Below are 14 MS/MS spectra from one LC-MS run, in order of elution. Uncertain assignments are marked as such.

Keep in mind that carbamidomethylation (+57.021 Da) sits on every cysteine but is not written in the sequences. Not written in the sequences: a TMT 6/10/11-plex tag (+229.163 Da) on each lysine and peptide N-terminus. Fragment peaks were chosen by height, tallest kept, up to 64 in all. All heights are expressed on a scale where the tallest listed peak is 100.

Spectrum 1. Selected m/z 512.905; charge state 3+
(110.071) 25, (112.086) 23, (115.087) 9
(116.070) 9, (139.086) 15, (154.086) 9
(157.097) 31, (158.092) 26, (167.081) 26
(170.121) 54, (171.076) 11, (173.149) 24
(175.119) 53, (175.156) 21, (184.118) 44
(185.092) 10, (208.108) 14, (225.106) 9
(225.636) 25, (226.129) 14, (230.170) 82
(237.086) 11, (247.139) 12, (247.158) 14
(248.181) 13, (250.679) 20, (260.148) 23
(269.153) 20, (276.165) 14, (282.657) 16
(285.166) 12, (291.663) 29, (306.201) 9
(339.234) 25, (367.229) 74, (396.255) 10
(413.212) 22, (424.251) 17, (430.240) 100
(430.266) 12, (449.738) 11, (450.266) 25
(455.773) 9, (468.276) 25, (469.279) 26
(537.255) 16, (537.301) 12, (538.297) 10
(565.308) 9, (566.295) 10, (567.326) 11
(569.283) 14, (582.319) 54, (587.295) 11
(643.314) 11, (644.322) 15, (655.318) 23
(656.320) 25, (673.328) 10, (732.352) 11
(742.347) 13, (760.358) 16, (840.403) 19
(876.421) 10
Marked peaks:
- y4, 430.240
- intact tag, 230.170
- b1, 367.229
- b3, 582.319
- y1, 175.119
- b1 2+, 184.118
- internal PS-CO, 157.097
- b3 2+, 291.663
- internal PS-H2O, 167.081
- y1-NH3, 158.092
- b2-H2O 2+, 225.636
- b2, 468.276
- b2-H2O, 450.266
- a1, 339.234
- imm H, 110.071
- imm R-NH3, 112.086
- y4-NH3, 413.212
- y8-H3PO4, 760.358
- b3-H2O 2+, 282.657
- y2, 276.165
- y7-H3PO4, 673.328
- internal PS, 185.092
Putative IDs:
1) HTNPSSSS[+79.9663]PGTR (confidence 0.75)
2) HTNPSSS[+79.9663]SPGTR (confidence 0.10)
3) HTNPSS[+79.9663]SSPGTR (confidence 0.10)
The doubt is over which residue is modified.
Protein: Transforming growth factor-beta receptor-associated protein 1 (TGFBRAP1, Q8WUH2); Protein positions: 848-859; Species: Homo sapiens

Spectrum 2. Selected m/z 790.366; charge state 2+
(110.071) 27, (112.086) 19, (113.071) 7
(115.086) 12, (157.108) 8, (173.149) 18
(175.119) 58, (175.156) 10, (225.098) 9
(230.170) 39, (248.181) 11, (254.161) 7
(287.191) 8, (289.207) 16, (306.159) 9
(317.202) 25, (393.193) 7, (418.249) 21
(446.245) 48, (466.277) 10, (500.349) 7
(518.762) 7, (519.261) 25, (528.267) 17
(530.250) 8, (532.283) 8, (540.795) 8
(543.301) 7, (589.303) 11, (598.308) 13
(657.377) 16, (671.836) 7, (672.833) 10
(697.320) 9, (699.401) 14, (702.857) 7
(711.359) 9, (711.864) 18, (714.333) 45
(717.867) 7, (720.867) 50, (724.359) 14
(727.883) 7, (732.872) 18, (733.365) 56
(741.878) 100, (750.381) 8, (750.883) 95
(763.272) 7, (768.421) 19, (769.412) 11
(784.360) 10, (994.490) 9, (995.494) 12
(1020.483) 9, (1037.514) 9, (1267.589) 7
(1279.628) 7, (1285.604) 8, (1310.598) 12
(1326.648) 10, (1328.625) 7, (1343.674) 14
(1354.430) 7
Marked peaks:
- y1, 175.119
- b2, 446.245
- y6, 714.333
- intact tag, 230.170
- imm H, 110.071
- b1, 317.202
- a2, 418.249
- b5-H3PO4, 768.421
- imm R-NH3, 112.086
- a1, 289.207
- b4, 699.401
- y2, 306.159
- y4, 530.250
- y1-H2O, 157.108
- y9-H3PO4 2+, 518.762
- y3, 393.193
- b3, 543.301
Putative IDs:
1) SEPRS[+79.9663]PSHSMR (confidence 0.99)
Explained intensity: 34%; Cleavages seen: 9 of 10; Protein: Histone-lysine N-methyltransferase 2A (KMT2A, Q03164); Protein positions: 746-756; Species: Homo sapiens; Order not fixed by the main ion series: P6-S7

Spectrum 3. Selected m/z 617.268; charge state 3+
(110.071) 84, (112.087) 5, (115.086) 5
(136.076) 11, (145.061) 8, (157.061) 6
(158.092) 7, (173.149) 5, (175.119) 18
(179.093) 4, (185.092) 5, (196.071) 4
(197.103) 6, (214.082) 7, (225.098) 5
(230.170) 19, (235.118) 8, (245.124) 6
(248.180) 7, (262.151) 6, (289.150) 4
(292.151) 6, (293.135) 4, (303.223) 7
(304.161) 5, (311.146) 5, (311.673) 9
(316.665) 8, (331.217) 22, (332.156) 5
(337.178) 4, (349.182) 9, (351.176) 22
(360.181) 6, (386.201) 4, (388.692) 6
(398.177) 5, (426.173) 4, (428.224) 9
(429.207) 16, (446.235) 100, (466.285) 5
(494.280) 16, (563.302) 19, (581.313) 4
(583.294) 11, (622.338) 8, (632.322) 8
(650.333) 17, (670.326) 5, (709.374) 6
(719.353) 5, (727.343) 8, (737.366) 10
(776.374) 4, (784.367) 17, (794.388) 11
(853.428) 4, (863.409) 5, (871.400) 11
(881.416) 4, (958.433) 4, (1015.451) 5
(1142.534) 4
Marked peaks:
- y4, 446.235
- imm H, 110.071
- b1, 331.217
- intact tag, 230.170
- b3-H2O, 563.302
- y1, 175.119
- b4-H3PO4, 650.333
- y8, 784.367
- b2, 494.280
- y4-NH3, 429.207
- y9, 871.400
- b6-H3PO4, 794.388
- y5, 583.294
- imm Y, 136.076
- b5-H3PO4, 737.366
- y3, 349.182
- y4-H2O, 428.224
- internal SG, 145.061
- y7, 727.343
- internal HP, 235.118
- y1-NH3, 158.092
- a1, 303.223
- y2, 262.151
- y5 2+, 292.151
- internal SH-CO, 197.103
- y2-NH3, 245.124
- internal SH, 225.098
- internal PS, 185.092
- a2, 466.285
- y3-NH3, 332.156
- y11, 1015.451
- imm R-NH3, 112.087
- y6, 670.326
- b7-H3PO4, 881.416
- b3, 581.313
- y10, 958.433
Putative IDs:
1) TYSS[+79.9663]SGSSGGSHPSSR (confidence 0.50)
2) TYSSS[+79.9663]GSSGGSHPSSR (confidence 0.35)
3) TYS[+79.9663]SSGSSGGSHPSSR (confidence 0.15)
The doubt is over which residue is modified.
Protein: Abl interactor 2 (ABI2, Q9NYB9); Protein positions: 240-255; Species: Homo sapiens

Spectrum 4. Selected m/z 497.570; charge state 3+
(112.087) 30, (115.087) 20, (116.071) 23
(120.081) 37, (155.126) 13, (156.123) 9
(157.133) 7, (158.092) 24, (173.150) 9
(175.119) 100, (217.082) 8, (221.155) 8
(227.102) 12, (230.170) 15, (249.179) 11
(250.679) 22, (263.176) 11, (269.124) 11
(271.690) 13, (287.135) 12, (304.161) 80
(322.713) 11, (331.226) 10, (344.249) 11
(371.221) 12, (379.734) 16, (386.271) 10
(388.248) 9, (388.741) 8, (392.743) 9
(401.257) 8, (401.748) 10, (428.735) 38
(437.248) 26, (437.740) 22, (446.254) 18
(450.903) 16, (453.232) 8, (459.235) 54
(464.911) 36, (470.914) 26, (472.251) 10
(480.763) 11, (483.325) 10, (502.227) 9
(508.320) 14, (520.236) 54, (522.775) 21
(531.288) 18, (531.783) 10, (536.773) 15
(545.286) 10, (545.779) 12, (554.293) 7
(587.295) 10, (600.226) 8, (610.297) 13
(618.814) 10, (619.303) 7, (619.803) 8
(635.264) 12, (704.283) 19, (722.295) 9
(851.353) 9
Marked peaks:
- y1, 175.119
- y2, 304.161
- y4, 520.236
- imm F, 120.081
- parent-H3PO4 3+, 464.911
- imm R-NH3, 112.087
- b5-H3PO4 2+, 437.248
- y1-NH3, 158.092
- y6-H3PO4, 704.283
- b4-H3PO4 2+, 379.734
- intact tag, 230.170
- b2 2+, 271.690
- y2-NH3, 287.135
- y5, 635.264
- b2-NH3 2+, 263.176
- b6-H3PO4 2+, 480.763
- b7-H3PO4 2+, 545.286
- b1, 386.271
- y7-H3PO4, 851.353
- y4-H2O, 502.227
- internal SE, 217.082
Putative IDs:
1) RRFS[+79.9663]DSEER (confidence 0.99)
Explained intensity: 48%; Cleavages seen: 6 of 8; Protein: NEDD4-binding protein 1 (N4BP1, O75113); Protein positions: 285-293; Species: Homo sapiens; Order not fixed by the main ion series: F3-S4, S6-E7

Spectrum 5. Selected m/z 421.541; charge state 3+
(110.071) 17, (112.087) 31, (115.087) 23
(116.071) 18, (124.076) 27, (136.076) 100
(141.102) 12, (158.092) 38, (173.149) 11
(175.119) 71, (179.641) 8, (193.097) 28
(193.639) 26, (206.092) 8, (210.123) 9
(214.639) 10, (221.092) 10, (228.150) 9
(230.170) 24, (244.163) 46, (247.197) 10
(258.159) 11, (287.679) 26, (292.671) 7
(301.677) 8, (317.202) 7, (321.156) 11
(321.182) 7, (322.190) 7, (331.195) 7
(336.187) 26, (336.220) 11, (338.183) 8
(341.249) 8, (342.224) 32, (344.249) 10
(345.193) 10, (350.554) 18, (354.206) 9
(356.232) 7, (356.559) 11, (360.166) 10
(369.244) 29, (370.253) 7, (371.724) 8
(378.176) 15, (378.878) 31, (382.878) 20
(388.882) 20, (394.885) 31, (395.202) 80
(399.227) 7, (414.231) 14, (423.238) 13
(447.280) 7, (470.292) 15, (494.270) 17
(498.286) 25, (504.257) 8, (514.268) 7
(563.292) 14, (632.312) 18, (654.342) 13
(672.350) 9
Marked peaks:
- imm Y, 136.076
- y3, 395.202
- y1, 175.119
- y1-NH3, 158.092
- imm R-NH3, 112.087
- internal GY-CO, 193.097
- b1 2+, 193.639
- b4-H3PO4 2+, 336.187
- b2-NH3, 498.286
- intact tag, 230.170
- parent-H3PO4 3+, 388.882
- y4, 494.270
- y3-NH3, 378.176
- y5-H3PO4, 563.292
- b6-H3PO4 2+, 414.231
- y2-NH3, 321.156
- b2 2+, 258.159
- internal GY, 221.092
- y2, 338.183
- b3 2+, 301.677
- b3-H2O 2+, 292.671
Putative IDs:
1) RESS[+79.9663]VGYR (confidence 0.85)
2) RES[+79.9663]SVGYR (confidence 0.15)
The doubt is over which residue is modified.
Explained intensity: 49%; Cleavages seen: 7 of 7; Protein: Ras and Rab interactor 1 (RIN1, Q13671); Protein positions: 289-296; Species: Homo sapiens; Order not fixed by the main ion series: none

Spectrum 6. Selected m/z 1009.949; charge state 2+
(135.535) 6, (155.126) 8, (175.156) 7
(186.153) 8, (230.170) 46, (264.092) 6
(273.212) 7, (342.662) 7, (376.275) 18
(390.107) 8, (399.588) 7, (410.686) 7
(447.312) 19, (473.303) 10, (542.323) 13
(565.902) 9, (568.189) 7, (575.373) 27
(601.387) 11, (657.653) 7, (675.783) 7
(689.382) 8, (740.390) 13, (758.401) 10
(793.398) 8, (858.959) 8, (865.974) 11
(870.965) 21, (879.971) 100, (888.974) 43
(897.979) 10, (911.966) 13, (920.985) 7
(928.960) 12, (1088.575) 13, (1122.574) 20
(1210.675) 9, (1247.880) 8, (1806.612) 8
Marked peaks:
- intact tag, 230.170
- y2, 447.312
- y1, 376.275
- b3-H2O, 542.323
- y4-CH4SO, 601.387
- b5-H3PO4, 758.401
- b2, 473.303
- b4, 689.382
Putative IDs:
1) SRSES[+79.9663]ETS[+79.9663]TM[+15.9949]AAK (confidence 0.20)
2) SRSES[+79.9663]ETST[+79.9663]M[+15.9949]AAK (confidence 0.20)
3) SRSES[+79.9663]ET[+79.9663]STM[+15.9949]AAK (confidence 0.15)
4) SRSESET[+79.9663]S[+79.9663]TM[+15.9949]AAK (confidence 0.10)
5) something else (confidence 0.35)
The doubt is over which residue is modified.

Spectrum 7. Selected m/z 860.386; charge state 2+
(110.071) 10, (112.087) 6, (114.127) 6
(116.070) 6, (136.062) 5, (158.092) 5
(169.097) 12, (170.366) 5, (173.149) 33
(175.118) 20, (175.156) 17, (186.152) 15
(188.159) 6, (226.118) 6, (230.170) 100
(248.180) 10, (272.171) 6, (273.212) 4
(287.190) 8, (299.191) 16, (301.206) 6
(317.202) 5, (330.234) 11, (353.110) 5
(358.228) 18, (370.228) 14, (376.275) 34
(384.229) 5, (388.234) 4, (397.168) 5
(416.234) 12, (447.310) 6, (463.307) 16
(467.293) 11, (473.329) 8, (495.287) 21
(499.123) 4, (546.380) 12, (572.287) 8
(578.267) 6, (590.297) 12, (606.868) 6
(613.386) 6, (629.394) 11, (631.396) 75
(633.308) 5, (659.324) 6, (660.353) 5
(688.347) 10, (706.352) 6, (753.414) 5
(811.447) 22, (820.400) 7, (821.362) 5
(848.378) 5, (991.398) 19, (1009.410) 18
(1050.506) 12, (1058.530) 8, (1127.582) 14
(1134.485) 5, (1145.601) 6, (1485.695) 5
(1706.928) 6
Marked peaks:
- intact tag, 230.170
- y4, 631.396
- y1, 376.275
- b8-H3PO4, 991.398
- y2, 463.307
- b2-H3PO4, 370.228
- y8, 1050.506
- b4-H3PO4, 572.287
- y4-H2O, 613.386
- b5-H3PO4, 659.324
- b1, 397.168
Putative IDs:
1) S[+79.9663]ASDSGCDPASK (confidence 0.70)
2) SASDS[+79.9663]GCDPASK (confidence 0.15)
3) SAS[+79.9663]DSGCDPASK (confidence 0.15)
The doubt is over which residue is modified.
Protein: Lysine-specific demethylase 3B (KDM3B, Q7LBC6); Protein positions: 289-300; Species: Homo sapiens

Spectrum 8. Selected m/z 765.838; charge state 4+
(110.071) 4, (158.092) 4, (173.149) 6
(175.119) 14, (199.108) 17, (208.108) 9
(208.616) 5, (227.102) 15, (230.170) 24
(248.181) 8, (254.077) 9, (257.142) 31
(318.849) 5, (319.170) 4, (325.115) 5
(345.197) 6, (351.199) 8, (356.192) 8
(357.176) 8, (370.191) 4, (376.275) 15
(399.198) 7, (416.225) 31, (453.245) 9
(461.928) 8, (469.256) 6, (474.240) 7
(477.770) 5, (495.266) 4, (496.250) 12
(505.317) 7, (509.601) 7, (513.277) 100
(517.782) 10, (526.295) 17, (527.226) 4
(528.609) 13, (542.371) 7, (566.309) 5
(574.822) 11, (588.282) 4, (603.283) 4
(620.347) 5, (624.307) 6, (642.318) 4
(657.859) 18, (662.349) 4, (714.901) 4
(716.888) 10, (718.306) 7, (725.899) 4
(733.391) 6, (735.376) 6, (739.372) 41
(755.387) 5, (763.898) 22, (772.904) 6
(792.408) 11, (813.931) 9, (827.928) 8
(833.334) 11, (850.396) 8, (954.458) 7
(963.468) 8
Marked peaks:
- y5, 513.277
- y7, 739.372
- y5 2+, 257.142
- y4, 416.225
- intact tag, 230.170
- b12-H3PO4 2+, 763.898
- b10-H3PO4 2+, 657.859
- internal EP-CO, 199.108
- b7 2+, 526.295
- internal EP, 227.102
- y1, 175.119
- y5-NH3, 496.250
- b8 2+, 574.822
- b13-H3PO4 2+, 792.408
- b7-NH3 2+, 517.782
- b7 3+, 351.199
- y8-H2O, 850.396
- b14-H3PO4 2+, 827.928
- b2, 542.371
- y4-NH3, 399.198
- b6-NH3 2+, 469.256
- y6-H2O, 624.307
- y4 2+, 208.616
- b6 2+, 477.770
- b8-NH3 2+, 566.309
- b6 3+, 318.849
- y5-H2O, 495.266
- y7 2+, 370.191
- y6, 642.318
- y1-NH3, 158.092
- y3, 319.170
Putative IDs:
1) RREEGPPPPS[+79.9663]PDGASS[+79.9663]DAEPEPPSGR (confidence 0.55)
2) RREEGPPPPS[+79.9663]PDGAS[+79.9663]SDAEPEPPSGR (confidence 0.40)
The doubt is over which residue is modified.
Protein: Structural maintenance of chromosomes protein 4 (SMC4, Q9NTJ3); Protein positions: 13-38; Species: Homo sapiens

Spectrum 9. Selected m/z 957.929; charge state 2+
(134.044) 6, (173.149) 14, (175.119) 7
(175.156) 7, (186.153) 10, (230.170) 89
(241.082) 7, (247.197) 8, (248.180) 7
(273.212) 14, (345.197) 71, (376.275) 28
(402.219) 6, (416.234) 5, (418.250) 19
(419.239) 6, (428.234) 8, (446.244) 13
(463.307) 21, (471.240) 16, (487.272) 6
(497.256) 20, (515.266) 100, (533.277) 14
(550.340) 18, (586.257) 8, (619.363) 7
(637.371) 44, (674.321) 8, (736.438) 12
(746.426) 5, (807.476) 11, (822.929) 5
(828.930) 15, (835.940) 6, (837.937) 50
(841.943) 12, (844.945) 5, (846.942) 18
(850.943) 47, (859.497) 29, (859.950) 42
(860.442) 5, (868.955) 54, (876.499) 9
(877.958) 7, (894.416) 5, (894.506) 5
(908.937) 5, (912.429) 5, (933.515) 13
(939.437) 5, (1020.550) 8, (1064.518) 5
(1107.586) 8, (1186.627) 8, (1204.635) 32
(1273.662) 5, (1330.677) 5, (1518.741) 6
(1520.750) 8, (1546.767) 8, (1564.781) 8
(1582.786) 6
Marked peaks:
- b3-H3PO4, 515.266
- intact tag, 230.170
- b1, 345.197
- y4, 637.371
- y11-H3PO4, 1204.635
- y1, 376.275
- y2, 463.307
- a2, 418.250
- y3, 550.340
- y8-H3PO4, 933.515
- b2, 446.244
- y5, 736.438
- y6, 807.476
- y7-H3PO4, 876.499
- b2-H2O, 428.234
- y9-H3PO4, 1020.550
- y10-H3PO4, 1107.586
- y4-H2O, 619.363
- parent-H3PO4 2+, 908.937
Putative IDs:
1) DTS[+79.9663]PSSGS[+79.9663]AVSSSK (confidence 0.65)
2) DTS[+79.9663]PSS[+79.9663]GSAVSSSK (confidence 0.20)
3) DTS[+79.9663]PS[+79.9663]SGSAVSSSK (confidence 0.05)
The doubt is over which residue is modified.
Protein: Periphilin-1 (PPHLN1, Q8NEY8); Protein positions: 203-216; Species: Homo sapiens

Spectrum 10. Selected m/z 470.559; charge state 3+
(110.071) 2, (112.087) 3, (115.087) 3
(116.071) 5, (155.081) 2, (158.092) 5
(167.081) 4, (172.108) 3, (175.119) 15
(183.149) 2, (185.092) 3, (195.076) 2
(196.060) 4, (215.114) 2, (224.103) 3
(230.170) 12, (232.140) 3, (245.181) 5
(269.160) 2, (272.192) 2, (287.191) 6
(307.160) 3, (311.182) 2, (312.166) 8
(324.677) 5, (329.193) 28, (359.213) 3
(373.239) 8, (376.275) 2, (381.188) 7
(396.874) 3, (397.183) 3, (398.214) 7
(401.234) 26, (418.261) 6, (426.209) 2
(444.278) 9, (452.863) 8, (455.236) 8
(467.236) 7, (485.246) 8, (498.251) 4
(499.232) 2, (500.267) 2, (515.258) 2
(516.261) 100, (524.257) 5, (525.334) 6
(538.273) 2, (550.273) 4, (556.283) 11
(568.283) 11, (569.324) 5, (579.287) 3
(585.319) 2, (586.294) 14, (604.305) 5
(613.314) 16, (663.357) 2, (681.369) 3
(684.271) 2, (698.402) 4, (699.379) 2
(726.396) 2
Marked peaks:
- b3, 516.261
- y3, 329.193
- b2, 401.234
- b4, 613.314
- y1, 175.119
- y6-H3PO4, 586.294
- intact tag, 230.170
- y5-H3PO4, 485.246
- a2, 373.239
- y3-NH3, 312.166
- y4-H3PO4, 398.214
- b1, 287.191
- y1-NH3, 158.092
- b3-H2O, 498.251
- a5, 698.402
- y2, 232.140
- imm R-NH3, 112.087
- a4, 585.319
- b5, 726.396
- y7-H3PO4, 699.379
- b3-NH3, 499.232
- y6, 684.271
- internal PG, 155.081
- y3-H2O, 311.182
- y2-NH3, 215.114
Putative IDs:
1) GNDPLTSS[+79.9663]PGR (confidence 0.95)
Explained intensity: 63%; Cleavages seen: 8 of 10; Protein: DNA replication licensing factor MCM2 (MCM2, P49736); Protein positions: 20-30; Species: Homo sapiens; Order not fixed by the main ion series: T6-S8

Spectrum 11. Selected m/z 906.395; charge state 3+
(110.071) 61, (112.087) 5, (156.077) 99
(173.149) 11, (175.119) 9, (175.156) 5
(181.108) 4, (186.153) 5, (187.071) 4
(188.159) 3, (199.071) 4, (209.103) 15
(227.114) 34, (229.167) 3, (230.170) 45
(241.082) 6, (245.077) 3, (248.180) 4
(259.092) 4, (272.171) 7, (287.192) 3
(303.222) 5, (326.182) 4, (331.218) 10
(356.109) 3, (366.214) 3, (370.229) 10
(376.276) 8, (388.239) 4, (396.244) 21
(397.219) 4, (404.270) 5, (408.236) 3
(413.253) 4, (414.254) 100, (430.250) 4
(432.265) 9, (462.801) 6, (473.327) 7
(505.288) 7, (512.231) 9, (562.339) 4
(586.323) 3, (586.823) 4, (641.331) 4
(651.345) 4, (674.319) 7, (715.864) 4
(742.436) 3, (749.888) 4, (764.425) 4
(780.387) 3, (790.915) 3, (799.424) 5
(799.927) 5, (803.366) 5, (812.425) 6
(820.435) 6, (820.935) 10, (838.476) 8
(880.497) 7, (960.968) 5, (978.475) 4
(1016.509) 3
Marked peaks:
- b2-H3PO4, 414.254
- y1, 156.077
- imm H, 110.071
- intact tag, 230.170
- y2, 227.114
- y2-H2O, 209.103
- b1, 331.218
- b2, 512.231
- internal PPPGR, 505.288
- internal EE-H2O, 241.082
- a1, 303.222
- imm R-NH3, 112.087
- internal EE, 259.092
- internal GE, 187.071
- b10 2+, 641.331
- y3, 326.182
- y4, 397.219
- internal ED, 245.077
- internal PPGR, 408.236
- b7, 1016.509
Putative IDs:
1) TT[+79.9663]PPPGRPPAPSS[+79.9663]EEEDGEAVAH (confidence 0.50)
2) TT[+79.9663]PPPGRPPAPS[+79.9663]SEEEDGEAVAH (confidence 0.40)
The doubt is over which residue is modified.
Protein: Protein LRATD2 (LRATD2, Q96KN1); Protein positions: 288-310; Species: Homo sapiens

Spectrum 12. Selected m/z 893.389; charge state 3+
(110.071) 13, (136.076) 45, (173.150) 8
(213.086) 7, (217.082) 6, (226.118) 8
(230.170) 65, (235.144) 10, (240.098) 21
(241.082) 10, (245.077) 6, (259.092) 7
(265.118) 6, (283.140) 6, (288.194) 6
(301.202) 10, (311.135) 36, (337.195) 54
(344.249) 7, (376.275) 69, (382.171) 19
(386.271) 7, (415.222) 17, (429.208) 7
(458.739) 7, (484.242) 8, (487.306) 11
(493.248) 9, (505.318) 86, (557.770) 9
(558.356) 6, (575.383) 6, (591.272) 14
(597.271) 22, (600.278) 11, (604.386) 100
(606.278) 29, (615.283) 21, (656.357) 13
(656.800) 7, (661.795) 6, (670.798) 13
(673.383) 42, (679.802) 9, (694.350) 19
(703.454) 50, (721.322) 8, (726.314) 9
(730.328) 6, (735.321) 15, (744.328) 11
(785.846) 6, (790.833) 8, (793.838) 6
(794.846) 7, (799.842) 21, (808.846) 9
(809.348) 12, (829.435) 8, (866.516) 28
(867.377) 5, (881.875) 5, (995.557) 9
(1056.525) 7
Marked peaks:
- y3, 604.386
- y2, 505.318
- y1, 376.275
- intact tag, 230.170
- b4 2+, 337.195
- y4, 703.454
- imm Y, 136.076
- b4, 673.383
- y5, 866.516
- b6-H3PO4 2+, 415.222
- b4-NH3, 656.357
- y2-H2O, 487.306
- internal EE-H2O, 241.082
- y6, 995.557
- b6-H3PO4, 829.435
- b7-H3PO4 2+, 458.739
- internal EE, 259.092
- b1, 386.271
- b3, 558.356
- internal ED, 245.077
- internal ED-CO, 217.082
- y12-H2O 2+, 867.377
Putative IDs:
1) RTADSS[+79.9663]SS[+79.9663]EDEEEYVVEK (confidence 0.65)
2) RTADSS[+79.9663]S[+79.9663]SEDEEEYVVEK (confidence 0.15)
3) RTADS[+79.9663]SSS[+79.9663]EDEEEYVVEK (confidence 0.10)
The doubt is over which residue is modified.
Protein: Chromobox protein homolog 5 (CBX5, P45973); Protein positions: 7-24; Species: Homo sapiens

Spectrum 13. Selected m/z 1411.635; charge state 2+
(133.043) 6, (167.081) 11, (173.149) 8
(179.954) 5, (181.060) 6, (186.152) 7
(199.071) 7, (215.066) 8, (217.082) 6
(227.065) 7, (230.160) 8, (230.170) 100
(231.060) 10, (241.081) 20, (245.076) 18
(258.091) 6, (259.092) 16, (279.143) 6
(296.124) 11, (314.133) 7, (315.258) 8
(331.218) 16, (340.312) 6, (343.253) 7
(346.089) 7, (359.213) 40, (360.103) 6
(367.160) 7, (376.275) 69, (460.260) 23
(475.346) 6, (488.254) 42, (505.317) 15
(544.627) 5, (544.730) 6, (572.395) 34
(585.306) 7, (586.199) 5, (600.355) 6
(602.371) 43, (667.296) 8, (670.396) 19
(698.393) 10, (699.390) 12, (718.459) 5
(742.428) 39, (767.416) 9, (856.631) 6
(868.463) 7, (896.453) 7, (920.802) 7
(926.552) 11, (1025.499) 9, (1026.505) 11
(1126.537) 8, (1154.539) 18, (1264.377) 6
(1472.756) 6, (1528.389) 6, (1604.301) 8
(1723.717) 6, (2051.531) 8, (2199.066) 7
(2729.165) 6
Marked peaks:
- intact tag, 230.170
- y1, 376.275
- y3, 602.371
- b2, 488.254
- b1, 359.213
- y5-H3PO4, 742.428
- a2, 460.260
- internal EE-H2O, 241.081
- a4, 670.396
- b8-H3PO4, 1154.539
- internal EE, 259.092
- a1, 331.218
- y2, 505.317
- y7-H3PO4, 926.552
- b7-H3PO4 iso1, 1026.505
- b4, 698.393
- b5-H3PO4, 767.416
- b7-H3PO4, 1025.499
- b3, 585.306
- b6-H3PO4, 896.453
- y12-H3PO4, 1472.756
- imm C(cam), 133.043
- internal PC, 258.091
Putative IDs:
1) EEPLS[+79.9663]EEEPCTSTAIAS[+79.9663]PEK (confidence 0.99)
Explained intensity: 62%; Cleavages seen: 7 of 19; Protein: Nucleolar protein 58 (NOP58, Q9Y2X3); Protein positions: 498-517; Species: Homo sapiens; Order not fixed by the main ion series: S5-S17

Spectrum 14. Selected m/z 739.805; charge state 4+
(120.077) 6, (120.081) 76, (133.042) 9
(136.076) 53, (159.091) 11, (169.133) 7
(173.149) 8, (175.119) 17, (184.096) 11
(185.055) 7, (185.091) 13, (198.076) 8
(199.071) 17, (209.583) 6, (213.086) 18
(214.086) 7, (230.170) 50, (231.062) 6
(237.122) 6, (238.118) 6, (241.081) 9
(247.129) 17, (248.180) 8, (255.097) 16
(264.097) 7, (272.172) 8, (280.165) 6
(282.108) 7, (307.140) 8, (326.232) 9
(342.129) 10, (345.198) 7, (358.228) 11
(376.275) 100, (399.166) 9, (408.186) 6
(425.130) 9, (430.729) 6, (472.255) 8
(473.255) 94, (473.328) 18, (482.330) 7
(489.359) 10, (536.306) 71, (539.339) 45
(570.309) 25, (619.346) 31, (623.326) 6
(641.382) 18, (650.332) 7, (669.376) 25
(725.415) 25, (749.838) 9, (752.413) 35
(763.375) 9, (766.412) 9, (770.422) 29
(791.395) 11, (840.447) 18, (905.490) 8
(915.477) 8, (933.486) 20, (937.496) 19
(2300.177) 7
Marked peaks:
- y1, 376.275
- b2, 473.255
- imm F, 120.081
- y2, 536.306
- imm Y, 136.076
- intact tag, 230.170
- b5-H2O, 752.413
- y3-CH4SO, 619.346
- b5, 770.422
- b3, 570.309
- b4, 669.376
- b6, 933.486
- a4, 641.382
- internal DP, 213.086
- internal DP-CO, 185.091
- b1, 358.228
- imm C(cam), 133.042
- y4-CH4SO, 766.412
- a6, 905.490
- b6-H2O, 915.477
- internal DD, 231.062
Putative IDs:
1) QDPVTYIS[+79.9663]ET[+79.9663]DEEDDFM[+15.9949]CK (confidence 0.90)
Explained intensity: 61%; Cleavages seen: 8 of 18; Protein: Replication factor C subunit 1 (RFC1, P35251); Protein positions: 101-119; Species: Homo sapiens; Order not fixed by the main ion series: I7-M17

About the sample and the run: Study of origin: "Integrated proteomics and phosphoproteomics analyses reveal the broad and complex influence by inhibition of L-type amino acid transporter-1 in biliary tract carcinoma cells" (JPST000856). The sample was prepared from Homo sapiens. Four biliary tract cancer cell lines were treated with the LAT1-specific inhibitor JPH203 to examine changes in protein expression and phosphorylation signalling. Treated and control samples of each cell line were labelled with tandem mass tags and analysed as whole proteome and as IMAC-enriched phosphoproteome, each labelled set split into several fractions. The proteins were cleaved with trypsin. The peptides were measured on Q Exactive.